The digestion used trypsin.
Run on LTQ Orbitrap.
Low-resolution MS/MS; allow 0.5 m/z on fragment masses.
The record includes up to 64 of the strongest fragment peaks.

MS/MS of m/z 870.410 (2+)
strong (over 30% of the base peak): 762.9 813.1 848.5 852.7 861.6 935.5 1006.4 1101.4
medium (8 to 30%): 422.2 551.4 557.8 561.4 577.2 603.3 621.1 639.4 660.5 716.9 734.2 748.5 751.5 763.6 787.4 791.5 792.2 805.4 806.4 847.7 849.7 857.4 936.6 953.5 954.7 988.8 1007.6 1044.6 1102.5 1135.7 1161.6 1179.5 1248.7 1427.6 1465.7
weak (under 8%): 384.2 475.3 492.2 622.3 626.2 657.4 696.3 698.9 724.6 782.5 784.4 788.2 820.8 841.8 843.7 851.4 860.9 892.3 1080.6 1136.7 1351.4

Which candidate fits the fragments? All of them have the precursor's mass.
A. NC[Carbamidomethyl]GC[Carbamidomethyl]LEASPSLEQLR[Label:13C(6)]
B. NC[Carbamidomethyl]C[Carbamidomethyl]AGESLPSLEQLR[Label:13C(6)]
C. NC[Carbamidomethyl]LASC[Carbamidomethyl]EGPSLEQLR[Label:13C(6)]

Selected: A, NC[Carbamidomethyl]GC[Carbamidomethyl]LEASPSLEQLR[Label:13C(6)].

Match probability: 99%
Fragment annotation: 848.5: y7, 935.5: y8, 1006.4: y9, 861.6: p-H2O++, 1135.7: y10, 849.7: y7 13C, 1465.7: y13, 805.4: b7, 734.2: b6, 1248.7: y11, 936.6: y8 13C, 751.5: y6, 577.2: a5, 1007.6: y9 13C, 422.2: y3, 551.4: y4, 475.3: b4-NH3, 892.3: b8, 492.2: b4, 1136.7: y10 13C, 724.6: y13-H2O++